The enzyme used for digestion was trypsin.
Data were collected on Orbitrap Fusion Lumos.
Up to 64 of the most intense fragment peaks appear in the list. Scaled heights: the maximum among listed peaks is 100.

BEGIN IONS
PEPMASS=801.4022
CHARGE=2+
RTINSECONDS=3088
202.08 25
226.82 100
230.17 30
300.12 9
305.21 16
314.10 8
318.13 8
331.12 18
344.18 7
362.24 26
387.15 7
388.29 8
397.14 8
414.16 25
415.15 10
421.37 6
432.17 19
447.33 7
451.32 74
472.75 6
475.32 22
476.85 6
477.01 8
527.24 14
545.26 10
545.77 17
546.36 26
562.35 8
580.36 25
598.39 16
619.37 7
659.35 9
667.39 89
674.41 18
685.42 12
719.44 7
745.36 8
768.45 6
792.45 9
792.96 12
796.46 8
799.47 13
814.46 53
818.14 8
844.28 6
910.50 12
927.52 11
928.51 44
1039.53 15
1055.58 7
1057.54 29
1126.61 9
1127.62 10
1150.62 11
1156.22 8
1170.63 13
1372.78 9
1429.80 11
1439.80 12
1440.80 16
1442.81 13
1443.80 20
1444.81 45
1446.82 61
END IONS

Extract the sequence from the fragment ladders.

The precursor at m/z 801.4022, charge 2+, has a neutral mass of 1600.790 Da.

y series, reading in from the C-terminus, initial value water plus a proton (19.018):
y1 451.32: +432.30 = K(+304.21)
y2 580.36: +129.04 = E
y3 667.39: +87.03 = S
y4 814.46: +147.07 = F
y5 928.51: +114.05 = N
y6 1057.54: +129.03 = E
y7 1170.63: +113.09 = L/I
The gap from the last y ion to the whole peptide (MH+) is 431.17, which corresponds to a gap of unknown composition

b ions: N-terminus first, starting mass one proton (1.007):
b2 202.08: +201.07 = perhaps N + S (order unknown)
b3 331.12: +129.04 = E
b4 432.17: +101.05 = T
b5 545.26: +113.09 = L/I

From these steps alone: <201.07>ETLENFSEK[+304.2071]. Each L may be isoleucine.

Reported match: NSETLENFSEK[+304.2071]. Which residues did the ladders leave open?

NS weighs 201.075, for the gap of 201.07.
The peptide's calculated mass is 1600.791 Da.

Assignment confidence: 99%
Ion assignments:
451.32,y1 +K[+304.2071]
580.36,y2 +E
667.39,y3 +S
814.46,y4 +F
928.51,y5 +N
1057.54,y6 +E
1170.63,y7 +L
202.08,b2 +NS
331.12,b3 +E
432.17,b4 +T
545.26,b5 +L
562.35,y2-18
796.46,y4-18
910.50,y5-18
1039.53,y6-18
314.10,b3-17
414.16,b4-18
415.15,b4-17
527.24,b5-18
300.12,internal SET-18
318.13,internal SET
344.18,internal ETL
305.21,cleaved tag